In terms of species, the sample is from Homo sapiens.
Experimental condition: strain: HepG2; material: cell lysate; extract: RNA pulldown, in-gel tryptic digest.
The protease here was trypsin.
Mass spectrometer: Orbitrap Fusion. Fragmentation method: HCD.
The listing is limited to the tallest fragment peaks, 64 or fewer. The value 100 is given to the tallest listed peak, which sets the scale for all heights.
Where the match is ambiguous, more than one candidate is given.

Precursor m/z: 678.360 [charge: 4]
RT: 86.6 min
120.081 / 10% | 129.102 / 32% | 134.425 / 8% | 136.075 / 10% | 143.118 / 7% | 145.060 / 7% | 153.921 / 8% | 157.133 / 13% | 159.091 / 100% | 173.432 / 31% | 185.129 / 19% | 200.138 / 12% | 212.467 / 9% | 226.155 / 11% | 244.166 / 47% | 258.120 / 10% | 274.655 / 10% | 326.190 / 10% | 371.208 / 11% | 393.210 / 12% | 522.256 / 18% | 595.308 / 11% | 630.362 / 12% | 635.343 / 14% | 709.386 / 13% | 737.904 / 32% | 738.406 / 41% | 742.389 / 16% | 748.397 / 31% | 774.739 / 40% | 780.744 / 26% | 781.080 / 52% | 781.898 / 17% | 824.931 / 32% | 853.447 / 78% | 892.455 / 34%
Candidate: IAWPPPTELGSSGSALEEGIKMSKPK
Match confidence: 0.90
Runners-up: -
Calculated mass: 2709.4048 Da
Matched intensity: 75%
Cleavages seen: 10 of 25
Taxon: Homo sapiens
Observed mass: 2709.411 Da
Residues whose order the peaks leave open: I1-A2, P5-E8, S14-A15, L16-K24, P25-K26
Ion assignments: 129.10 = y1-H2O, 145.06 = int. GS, 157.13 = a2, 159.09 = imm. W, 185.13 = b2, 226.16 = y2-H2O, 244.17 = y2, 371.21 = b3, 522.26 = int. PPPTE, 595.31 = int. PPTELG, 630.36 = y11++, 635.34 = int. PPPTEL, 709.39 = y13++, 737.90 = y14++, 738.41 = y14++ isotope, 748.40 = y22+++, 780.74 = y23+++, 781.08 = y23+++ isotope, 824.93 = y16++, 853.45 = y17++, 892.46 = b8